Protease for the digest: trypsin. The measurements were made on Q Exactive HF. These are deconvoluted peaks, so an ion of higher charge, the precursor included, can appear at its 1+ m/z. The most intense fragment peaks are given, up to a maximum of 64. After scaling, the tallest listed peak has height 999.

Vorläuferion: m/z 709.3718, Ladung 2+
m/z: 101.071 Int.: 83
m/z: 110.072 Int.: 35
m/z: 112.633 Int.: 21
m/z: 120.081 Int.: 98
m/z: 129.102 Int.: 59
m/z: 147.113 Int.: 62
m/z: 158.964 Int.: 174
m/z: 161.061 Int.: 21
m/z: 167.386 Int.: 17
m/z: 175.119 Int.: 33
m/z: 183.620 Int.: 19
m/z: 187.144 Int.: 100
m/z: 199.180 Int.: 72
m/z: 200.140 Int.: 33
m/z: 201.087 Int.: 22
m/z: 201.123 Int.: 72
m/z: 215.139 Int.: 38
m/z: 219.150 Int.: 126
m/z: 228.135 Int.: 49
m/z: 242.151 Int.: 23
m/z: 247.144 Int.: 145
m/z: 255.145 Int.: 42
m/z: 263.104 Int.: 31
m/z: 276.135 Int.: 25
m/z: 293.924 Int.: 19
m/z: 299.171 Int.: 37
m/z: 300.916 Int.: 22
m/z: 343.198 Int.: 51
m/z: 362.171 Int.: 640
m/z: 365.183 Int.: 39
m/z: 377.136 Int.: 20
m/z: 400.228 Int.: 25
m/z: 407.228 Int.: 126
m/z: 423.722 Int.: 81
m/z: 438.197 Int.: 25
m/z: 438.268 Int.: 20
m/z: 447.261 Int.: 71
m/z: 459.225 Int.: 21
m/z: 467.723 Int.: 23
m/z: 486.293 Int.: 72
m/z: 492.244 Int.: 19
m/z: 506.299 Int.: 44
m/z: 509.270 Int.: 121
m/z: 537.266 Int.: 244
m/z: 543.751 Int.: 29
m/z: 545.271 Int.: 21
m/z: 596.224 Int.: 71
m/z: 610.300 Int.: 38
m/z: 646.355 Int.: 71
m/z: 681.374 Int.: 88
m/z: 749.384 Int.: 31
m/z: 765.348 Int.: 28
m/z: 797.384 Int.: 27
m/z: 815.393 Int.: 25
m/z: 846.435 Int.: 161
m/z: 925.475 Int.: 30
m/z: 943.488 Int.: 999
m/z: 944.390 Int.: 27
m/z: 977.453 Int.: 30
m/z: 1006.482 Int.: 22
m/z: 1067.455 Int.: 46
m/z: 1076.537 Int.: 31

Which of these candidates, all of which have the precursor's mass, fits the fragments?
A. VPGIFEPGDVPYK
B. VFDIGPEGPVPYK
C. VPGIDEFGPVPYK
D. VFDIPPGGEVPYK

Answer: D
Compare the matched b and y ions: 3 for A, 7 for B, 4 for C and 9 for D.

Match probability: 99%
Marked peaks:
Imm-F	120.081
y1-H2O	129.102
y1	147.113
a2	219.150
b2	247.144
internal FD	263.104
b3	362.171
y3	407.228
y8++	423.722
internal PPGGE	438.197
y4	506.299
internal PPGGEV	537.266
y7	749.384
y8	846.435
y9-H2O	925.475
y9	943.488